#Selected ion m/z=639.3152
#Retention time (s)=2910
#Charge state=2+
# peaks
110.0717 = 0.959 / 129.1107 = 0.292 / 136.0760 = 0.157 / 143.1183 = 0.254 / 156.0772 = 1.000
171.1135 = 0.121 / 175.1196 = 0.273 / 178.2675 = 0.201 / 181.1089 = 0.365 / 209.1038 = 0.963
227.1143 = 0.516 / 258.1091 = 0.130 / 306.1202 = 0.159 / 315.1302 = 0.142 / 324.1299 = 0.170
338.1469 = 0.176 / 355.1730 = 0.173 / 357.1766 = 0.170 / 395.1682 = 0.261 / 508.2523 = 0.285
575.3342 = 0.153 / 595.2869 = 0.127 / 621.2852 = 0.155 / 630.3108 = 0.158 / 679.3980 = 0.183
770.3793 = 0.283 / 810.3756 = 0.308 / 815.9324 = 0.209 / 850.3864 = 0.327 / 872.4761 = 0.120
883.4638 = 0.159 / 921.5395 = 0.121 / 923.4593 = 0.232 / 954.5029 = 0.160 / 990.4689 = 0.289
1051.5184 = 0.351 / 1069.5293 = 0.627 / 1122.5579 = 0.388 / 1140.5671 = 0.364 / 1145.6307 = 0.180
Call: HADALSSQLQAH
Est. probability: 99%
Elemental formula: C53H84N18O19; Calculated monoisotopic mass: 1276.6160 Da; Error: -0.1 ppm; Matched intensity: 71%; Backbone bonds with an ion: 10 of 11; From protein: Plasmid partitioning protein RepAd (RHE_PD00352, O33977); Location: 22-33; Protein's organism: Rhizobium etli; Neutral mass: 1276.616 Da; Termini: one end was not made by the enzyme; Residues the ladder does not order: S7-Q8
Peak identities:
156.0772,y(1)
209.1038,b(2)
110.0717,imm(H)
1069.5293,y(10)
227.1143,y(2)
1122.5579,b(11)
181.1089,a(2)
1140.5671,y(11)
1051.5184,b(10)
810.3756,b(8)
508.2523,b(5)
770.3793,y(7)
395.1682,b(4)
923.4593,b(9)
338.1469,y(3)-17
355.1730,y(3)
324.1299,b(3)
954.5029,y(9)
883.4638,y(8)
306.1202,b(3)-18
630.3108,prec-18^2
258.1091,int(ADA)
595.2869,b(6)

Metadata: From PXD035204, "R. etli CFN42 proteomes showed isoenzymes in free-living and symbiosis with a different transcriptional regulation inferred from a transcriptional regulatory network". Source species: Rhizobium etli CFN 42. Conditions of this sample: strain: CFN42; material: free-living cells; setting: free-living culture; time: 6 h growth; medium: minimal medium with ammonium chloride and succinate. Digestion of the proteins employed trypsin. The fragmentation method was HCD, and the measurements were made on LTQ.